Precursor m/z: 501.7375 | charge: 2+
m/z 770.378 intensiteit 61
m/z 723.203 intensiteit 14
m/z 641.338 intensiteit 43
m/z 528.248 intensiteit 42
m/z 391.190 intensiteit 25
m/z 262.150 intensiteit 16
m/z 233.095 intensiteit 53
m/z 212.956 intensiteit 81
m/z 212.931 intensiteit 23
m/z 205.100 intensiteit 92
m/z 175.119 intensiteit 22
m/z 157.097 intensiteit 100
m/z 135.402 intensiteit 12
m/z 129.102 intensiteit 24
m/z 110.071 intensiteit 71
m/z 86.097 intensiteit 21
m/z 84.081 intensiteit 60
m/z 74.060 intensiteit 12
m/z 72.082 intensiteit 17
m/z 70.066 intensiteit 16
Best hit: TMELHESR (prob. 0.99)
Mods: none
Calculated monoisotopic mass: 1001.4600 Da
Mass error: +0.4 ppm
Matched intensity: 57%
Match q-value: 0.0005
From protein: SHSP domain-containing protein (DPMN_013538, A0A9D4S2L9)
Neutral mass: 1001.460 Da
Explained peaks:
- 205.100: a2
- 110.071: immonium H
- 770.378: y6
- 233.095: b2
- 641.338: y5
- 528.248: y4
- 391.190: y3
- 175.119: y1
- 86.097: immonium L/I
- 262.150: y2
- 74.060: a1

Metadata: Sample organism: Dreissena polymorpha. Enzyme: trypsin. Instrument: Q Exactive HF.